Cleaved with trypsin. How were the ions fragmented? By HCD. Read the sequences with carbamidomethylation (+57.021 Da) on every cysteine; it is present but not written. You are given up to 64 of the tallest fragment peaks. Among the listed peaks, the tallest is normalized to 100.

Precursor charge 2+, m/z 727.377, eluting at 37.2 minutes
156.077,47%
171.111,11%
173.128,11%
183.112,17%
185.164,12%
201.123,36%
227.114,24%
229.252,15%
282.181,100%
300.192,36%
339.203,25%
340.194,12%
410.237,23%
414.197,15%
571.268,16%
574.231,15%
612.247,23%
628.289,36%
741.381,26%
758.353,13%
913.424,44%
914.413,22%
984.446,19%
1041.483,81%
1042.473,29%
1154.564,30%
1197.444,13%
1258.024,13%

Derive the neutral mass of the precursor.
From (m/z − 1.00728) × 2 we get 1452.739 Da.

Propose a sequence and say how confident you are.
ISVLGAGDIGCALAH - confident, 99%

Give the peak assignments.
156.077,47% y1
171.111,11% ?
173.128,11% a2
183.112,17% b2-H2O
185.164,12% ?
201.123,36% b2
227.114,24% y2
229.252,15% ?
282.181,100% b3-H2O
300.192,36% b3
339.203,25% ?
340.194,12% y3
410.237,23% ?
414.197,15% ?
571.268,16% y5
574.231,15% ?
612.247,23% ?
628.289,36% y6
741.381,26% y7
758.353,13% ?
913.424,44% y9
914.413,22% ?
984.446,19% y10
1041.483,81% y11
1042.473,29% ?
1154.564,30% y12
1197.444,13% ?
1258.024,13% ?

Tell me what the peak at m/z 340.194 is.
The ion y3 accounts for m/z 340.194: the last 3 residues (LAH), charge 1+.

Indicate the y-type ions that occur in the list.
y1, y2, y3, y5, y6, y7, y9, y10, y11 and y12.

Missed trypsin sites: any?
No, none.